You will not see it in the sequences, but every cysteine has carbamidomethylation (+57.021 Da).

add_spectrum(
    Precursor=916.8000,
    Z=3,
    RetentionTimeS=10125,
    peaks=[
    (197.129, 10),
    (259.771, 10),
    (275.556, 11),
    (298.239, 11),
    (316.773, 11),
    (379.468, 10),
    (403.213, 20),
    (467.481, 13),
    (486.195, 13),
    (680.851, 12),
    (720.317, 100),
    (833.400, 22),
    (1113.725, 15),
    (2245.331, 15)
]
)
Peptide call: DNGQAPFTIIPVFSDLSILGMEPMR
ID confidence: low
Assigned peaks: 197.129 = internal-PV; 403.213 = y3; 486.195 = b5; 720.317 = y6; 833.400 = y7

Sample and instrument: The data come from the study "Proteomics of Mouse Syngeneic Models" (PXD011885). Derived from Mus musculus. Experimental condition: strain: LLCsr; tumor type: lung cancer; extract: membrane-enriched fraction. The proteins had been digested by trypsin. Run on Q Exactive, fragmented with HCD.